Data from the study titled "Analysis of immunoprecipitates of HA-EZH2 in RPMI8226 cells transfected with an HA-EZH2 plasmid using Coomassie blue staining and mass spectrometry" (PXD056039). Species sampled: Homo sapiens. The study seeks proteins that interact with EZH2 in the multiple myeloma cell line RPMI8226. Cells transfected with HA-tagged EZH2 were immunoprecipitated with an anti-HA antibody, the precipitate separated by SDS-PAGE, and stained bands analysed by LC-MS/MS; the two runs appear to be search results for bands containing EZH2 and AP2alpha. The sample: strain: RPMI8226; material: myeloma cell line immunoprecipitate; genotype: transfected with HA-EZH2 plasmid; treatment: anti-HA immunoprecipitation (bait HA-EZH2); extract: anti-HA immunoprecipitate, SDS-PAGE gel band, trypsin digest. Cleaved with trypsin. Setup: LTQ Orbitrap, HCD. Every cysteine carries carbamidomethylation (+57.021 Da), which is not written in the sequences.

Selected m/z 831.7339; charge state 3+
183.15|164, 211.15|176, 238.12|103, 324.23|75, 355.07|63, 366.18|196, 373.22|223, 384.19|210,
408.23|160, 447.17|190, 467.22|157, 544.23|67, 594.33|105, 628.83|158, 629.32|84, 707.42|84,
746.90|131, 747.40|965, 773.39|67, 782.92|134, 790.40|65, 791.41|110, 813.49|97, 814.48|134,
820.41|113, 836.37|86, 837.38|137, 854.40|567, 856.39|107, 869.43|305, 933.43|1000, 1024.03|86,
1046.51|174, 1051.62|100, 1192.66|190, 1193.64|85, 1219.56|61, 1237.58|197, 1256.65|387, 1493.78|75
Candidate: M(ox)GNQPPGGVPGTQPLLPNSM(ox)DPTR
Match confidence: probable, 90%
Also possible: -
Modifications: oxidation on M1 and oxidation on M20
Error: +0.4 ppm
Matched intensity: 67%
Backbone bonds with an ion: 8 of 23
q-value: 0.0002
Protein: Single-stranded DNA-binding protein 3 (SSBP3, Q9BWW4)
Precursor neutral mass: 2492.180 Da
Interpreted peaks:
ion	m/z
y8	933.43
b9	854.40
y11	1256.65
y8-CH4SO	869.43
y3	373.22
internal PGTQ	384.19
b13	1237.58
b4	447.17
y11-CH4SO	1192.66
internal PL	211.15
y9	1046.51
internal PL-CO	183.15
internal PPGGV	408.23
y11^2	628.83
y8^2	467.22
b9-NH3	837.38
y15^2	820.41
internal PGTQPL	594.33
y7	836.37
y20^2	1024.03
internal PLL	324.23
b5	544.23
b9-CH4SO	790.40
b13-H2O	1219.56